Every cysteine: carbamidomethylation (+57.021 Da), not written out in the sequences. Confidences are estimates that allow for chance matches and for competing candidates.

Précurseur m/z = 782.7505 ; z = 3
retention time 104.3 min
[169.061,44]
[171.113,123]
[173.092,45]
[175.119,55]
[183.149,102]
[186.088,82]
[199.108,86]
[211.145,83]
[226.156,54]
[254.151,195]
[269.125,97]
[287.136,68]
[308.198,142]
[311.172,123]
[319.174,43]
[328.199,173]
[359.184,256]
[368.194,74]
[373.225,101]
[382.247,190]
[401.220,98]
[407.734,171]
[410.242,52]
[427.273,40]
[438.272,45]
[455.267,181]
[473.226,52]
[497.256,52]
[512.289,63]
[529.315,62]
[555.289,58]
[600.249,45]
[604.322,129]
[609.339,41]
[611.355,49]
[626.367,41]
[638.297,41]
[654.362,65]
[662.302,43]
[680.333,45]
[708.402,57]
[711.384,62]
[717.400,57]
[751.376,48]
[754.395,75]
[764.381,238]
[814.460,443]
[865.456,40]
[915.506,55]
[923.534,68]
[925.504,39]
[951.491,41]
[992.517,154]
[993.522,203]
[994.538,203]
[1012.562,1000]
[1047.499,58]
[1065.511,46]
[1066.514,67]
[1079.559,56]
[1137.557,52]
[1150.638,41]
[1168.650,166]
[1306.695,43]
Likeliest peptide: GQTVTFTCVAIGVPTPIINW[+15.9949]R (confidence 70%) / other (confidence 30%)
Precursor neutral mass: 2345.230 Da
Peaks accounted for:
[169.061,44] "b2-NH3"
[171.113,123] "int(VA)"
[173.092,45] "?"
[175.119,55] "y1"
[183.149,102] "int(PI-CO)"
[186.088,82] "b2"
[199.108,86] "int(PT)"
[211.145,83] "int(PI)"
[226.156,54] "?"
[254.151,195] "int(GVP)"
[269.125,97] "b3-H2O"
[287.136,68] "b3"
[308.198,142] "?"
[311.172,123] "?"
[319.174,43] "?"
[328.199,173] "?"
[359.184,256] "y2-H2O"
[368.194,74] "b4-H2O"
[373.225,101] "?"
[382.247,190] "?"
[401.220,98] "?"
[407.734,171] "y6^2"
[410.242,52] "?"
[427.273,40] "?"
[438.272,45] "int(PIIN)"
[455.267,181] "?"
[473.226,52] "y3-H2O"
[497.256,52] "?"
[512.289,63] "?"
[529.315,62] "?"
[555.289,58] "?"
[600.249,45] "?"
[604.322,129] "y4"
[609.339,41] "?"
[611.355,49] "?"
[626.367,41] "?"
[638.297,41] "?"
[654.362,65] "?"
[662.302,43] "?"
[680.333,45] "?"
[708.402,57] "?"
[711.384,62] "?"
[717.400,57] "y5"
[751.376,48] "?"
[754.395,75] "?"
[764.381,238] "?"
[814.460,443] "y6"
[865.456,40] "?"
[915.506,55] "y7"
[923.534,68] "?"
[925.504,39] "?"
[951.491,41] "?"
[992.517,154] "?"
[993.522,203] "?"
[994.538,203] "?"
[1012.562,1000] "y8"
[1047.499,58] "b10-H2O"
[1065.511,46] "b10"
[1066.514,67] "?"
[1079.559,56] "?"
[1137.557,52] "?"
[1150.638,41] "y10-H2O"
[1168.650,166] "y10"
[1306.695,43] "?"

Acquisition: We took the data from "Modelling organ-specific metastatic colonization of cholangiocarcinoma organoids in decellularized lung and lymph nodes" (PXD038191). The origin of the sample is Homo sapiens. The sample: material: decellularized lung tissue. Protein digestion was performed with trypsin. The spectra come from Orbitrap Fusion Lumos, and fragmentation was by HCD.